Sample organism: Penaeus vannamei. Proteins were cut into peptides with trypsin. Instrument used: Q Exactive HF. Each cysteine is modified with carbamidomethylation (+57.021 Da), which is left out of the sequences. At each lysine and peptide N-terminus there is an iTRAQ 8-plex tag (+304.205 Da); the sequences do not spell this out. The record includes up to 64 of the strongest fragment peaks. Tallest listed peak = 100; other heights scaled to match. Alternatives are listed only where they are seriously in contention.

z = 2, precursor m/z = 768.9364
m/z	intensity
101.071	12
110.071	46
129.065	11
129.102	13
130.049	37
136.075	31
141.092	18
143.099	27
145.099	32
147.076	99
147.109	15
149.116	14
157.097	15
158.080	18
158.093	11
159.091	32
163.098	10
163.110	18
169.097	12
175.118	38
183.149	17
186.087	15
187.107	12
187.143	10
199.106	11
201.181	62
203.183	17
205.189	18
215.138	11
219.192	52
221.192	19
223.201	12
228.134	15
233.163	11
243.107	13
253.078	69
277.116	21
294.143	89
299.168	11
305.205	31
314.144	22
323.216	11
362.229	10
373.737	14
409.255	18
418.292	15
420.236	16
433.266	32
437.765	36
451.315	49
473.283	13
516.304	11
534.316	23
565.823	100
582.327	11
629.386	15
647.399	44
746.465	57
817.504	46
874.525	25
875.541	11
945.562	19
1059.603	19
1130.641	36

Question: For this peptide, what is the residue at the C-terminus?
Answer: Residue: glutamine (Q).

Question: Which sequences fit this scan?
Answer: QTIVAGANALFQ
Match confidence: almost certain

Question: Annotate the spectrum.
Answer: y1 147.076, y2 294.143, b1 433.266, b2 534.316, b3 647.399, b4 746.465, b5 817.504, b6 874.525, b7 945.562, b8 1059.603, b9 1130.641, y1-H2O 129.065, y1-NH3 130.049, y2-NH3 277.116, b2-H2O 516.304, b3-H2O 629.386, internal VAG 228.134, internal GAN 243.107, internal NAL 299.168, internal AGAN 314.144, immonium Q 101.071

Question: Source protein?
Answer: Putative basement membrane-specific heparan sulfate proteoglycan core protein isoform X11 (C7M84_005268, A0A3R7SUV3), residues 1006 to 1017.

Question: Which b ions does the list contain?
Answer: b1, b2, b3, b4, b5, b6, b7, b8 and b9.